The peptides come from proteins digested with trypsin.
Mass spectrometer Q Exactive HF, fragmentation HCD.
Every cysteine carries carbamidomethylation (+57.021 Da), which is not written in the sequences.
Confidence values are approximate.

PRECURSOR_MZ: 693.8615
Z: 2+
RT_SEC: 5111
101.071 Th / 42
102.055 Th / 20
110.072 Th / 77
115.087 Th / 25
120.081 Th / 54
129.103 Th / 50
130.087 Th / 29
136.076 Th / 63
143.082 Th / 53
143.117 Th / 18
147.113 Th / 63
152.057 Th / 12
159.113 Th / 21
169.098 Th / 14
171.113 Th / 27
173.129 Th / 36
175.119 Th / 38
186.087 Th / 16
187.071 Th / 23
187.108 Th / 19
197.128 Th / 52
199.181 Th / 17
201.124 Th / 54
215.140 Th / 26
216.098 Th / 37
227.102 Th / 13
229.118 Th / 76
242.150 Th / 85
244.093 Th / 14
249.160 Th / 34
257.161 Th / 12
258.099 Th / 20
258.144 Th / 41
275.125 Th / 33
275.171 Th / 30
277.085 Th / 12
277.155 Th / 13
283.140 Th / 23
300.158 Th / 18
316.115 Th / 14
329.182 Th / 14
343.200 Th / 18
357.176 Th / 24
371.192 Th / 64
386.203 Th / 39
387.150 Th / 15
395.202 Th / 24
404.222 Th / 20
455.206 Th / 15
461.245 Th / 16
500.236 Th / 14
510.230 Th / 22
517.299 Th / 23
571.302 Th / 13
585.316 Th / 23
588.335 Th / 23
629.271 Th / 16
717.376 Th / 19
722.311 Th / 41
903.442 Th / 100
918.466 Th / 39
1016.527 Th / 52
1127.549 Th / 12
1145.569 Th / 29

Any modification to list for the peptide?
No.

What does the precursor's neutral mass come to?
First m/z − 1.00728, then × 2: 1385.708 Da.

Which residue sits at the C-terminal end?
Lysine (K).

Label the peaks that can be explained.
147.113,y1+ +K
275.171,y2+ +Q
517.299,y4+ +LE
588.335,y5+ +A
717.376,y6+ +E
903.442,y8+ +GE
1016.527,y9+ +I
1145.569,y10+ +E
143.082,b2+ +AA
242.150,b3+ +V
371.192,b4+ +E
129.103,y1-H2O+
130.087,y1-NH3+
257.161,y2-H2O+
258.144,y2-NH3+
386.203,y3-H2O+
1127.549,y10-H2O+
115.087,a2+
343.200,a4+
300.158,int. AVE
316.115,int. GEE
387.150,int. GEEA
101.071,imm. Q
102.055,imm. E

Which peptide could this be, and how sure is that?
AAVEIGEEALEQK (99%)

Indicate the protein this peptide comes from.
CSD domain-containing protein (cey-2, P91306, Caenorhabditis elegans), residues 7 to 19.

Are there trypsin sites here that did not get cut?
Missed sites: 0.

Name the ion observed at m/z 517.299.
You are looking at y4+ at m/z 517.299, which corresponds to the last 4 residues (LEQK), charge 1+.